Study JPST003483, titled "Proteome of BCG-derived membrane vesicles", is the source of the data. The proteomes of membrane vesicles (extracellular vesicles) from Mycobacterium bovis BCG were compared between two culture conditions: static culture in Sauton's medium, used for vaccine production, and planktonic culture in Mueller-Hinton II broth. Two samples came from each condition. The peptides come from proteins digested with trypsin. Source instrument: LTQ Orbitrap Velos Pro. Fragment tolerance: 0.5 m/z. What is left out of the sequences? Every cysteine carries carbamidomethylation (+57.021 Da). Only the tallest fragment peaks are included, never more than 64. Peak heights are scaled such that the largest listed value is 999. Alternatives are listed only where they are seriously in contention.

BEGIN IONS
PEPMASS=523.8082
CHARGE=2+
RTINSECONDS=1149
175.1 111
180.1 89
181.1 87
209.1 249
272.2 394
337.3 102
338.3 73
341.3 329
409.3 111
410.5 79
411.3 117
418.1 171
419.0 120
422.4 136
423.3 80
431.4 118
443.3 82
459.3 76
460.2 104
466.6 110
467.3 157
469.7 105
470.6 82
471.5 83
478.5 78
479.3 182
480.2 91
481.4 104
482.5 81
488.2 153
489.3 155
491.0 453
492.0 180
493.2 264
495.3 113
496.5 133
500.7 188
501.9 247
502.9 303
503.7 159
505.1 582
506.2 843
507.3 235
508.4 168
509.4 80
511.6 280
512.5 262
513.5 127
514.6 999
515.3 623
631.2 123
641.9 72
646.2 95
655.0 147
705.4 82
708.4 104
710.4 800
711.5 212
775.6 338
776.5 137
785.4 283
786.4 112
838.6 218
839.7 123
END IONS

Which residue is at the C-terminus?
R, arginine.

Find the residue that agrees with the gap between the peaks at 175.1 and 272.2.
Spacing 97.1 -> proline (P), residue mass 97.1.

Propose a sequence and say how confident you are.
- HAKPVIEPR: confident

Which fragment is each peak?
y1 175.1
y2 272.2
y6 710.4
y7 838.6
b2 209.1
b3 337.3
b7 775.6
y6+i 711.5
b7+i 776.5
y7+i 839.7

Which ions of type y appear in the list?
y1, y2, y6 and y7.